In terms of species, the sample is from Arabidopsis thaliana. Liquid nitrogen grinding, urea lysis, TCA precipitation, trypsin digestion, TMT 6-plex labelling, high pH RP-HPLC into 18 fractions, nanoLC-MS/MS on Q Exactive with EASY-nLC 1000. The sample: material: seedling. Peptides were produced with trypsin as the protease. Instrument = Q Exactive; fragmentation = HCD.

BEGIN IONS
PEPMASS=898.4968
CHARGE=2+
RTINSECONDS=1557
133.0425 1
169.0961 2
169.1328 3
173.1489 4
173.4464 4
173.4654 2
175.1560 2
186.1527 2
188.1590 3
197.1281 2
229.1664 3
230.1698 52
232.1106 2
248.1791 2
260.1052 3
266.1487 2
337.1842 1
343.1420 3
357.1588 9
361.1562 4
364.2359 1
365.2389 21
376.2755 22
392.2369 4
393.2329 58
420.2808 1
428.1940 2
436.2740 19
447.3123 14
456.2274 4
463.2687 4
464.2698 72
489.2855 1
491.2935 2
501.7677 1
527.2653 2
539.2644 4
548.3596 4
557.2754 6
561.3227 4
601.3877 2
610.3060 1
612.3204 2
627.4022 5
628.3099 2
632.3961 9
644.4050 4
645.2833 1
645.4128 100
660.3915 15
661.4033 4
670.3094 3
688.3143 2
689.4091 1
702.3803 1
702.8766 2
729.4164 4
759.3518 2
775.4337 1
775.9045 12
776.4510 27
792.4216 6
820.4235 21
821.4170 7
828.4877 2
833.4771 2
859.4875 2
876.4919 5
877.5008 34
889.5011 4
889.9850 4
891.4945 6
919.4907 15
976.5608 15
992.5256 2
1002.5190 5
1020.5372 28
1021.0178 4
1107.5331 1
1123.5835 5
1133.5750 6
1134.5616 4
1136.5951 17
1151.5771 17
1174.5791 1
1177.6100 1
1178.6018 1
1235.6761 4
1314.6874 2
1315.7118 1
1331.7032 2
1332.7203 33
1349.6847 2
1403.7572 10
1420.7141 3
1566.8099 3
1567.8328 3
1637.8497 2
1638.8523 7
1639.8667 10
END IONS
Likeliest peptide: (tmt)-YAPVC(cam)VTMPTAK(tmt) 0.99
Modified residues: a TMT 6/10/11-plex tag on the N-terminus, carbamidomethylation on C5 and a TMT 6/10/11-plex tag on K12; Chemical formula: C75[13C]8H136N16[15N]2O21S2; Intensity explained: 83%; Backbone bonds with an ion: 11 of 11; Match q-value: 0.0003; Source protein: Photosystem II 5 kDa protein, chloroplastic (AXX17_At1g45600, A0A178WMH6); Measured neutral mass: 1794.979 Da; Order not shown by the fragments: none
Fragment assignments:
645.4128  y4
464.2698  b2
393.2329  b1
230.1698  cleaved tag
877.5008  y6
1332.7203  y10
1020.5372  b7
776.4510  y5
376.2755  y1
365.2389  a1
820.4235  b5
436.2740  a2
1136.5951  y8
1151.5771  b8
976.5608  y7
660.3915  b4
919.4907  b6
447.3123  y2
1403.7572  y11
357.1588  PVC(cam) internal
632.3961  a4
792.4216  a5
891.4945  a6
1133.5750  b8-H2O
557.2754  PVC(cam)VT internal
1002.5190  b7-H2O
627.4022  y4-H2O
1123.5835  a8
561.3227  b3
889.9850  p-NH3 2+
456.2274  PVC(cam)V internal
548.3596  y3
361.1562  C(cam)VT internal
1235.6761  y9
1420.7141  b11
169.1328  PV-CO internal
343.1420  C(cam)VT-H2O internal
260.1052  VC(cam) internal
197.1281  PV internal
1349.6847  b10
859.4875  y6-H2O
688.3143  PVC(cam)VTM internal
428.1940  APVC(cam) internal
702.8766  y11 2+ M+1
232.1106  VC(cam)-CO internal
169.0961  AP internal
133.0425  imm. C(cam)
702.3803  y11 2+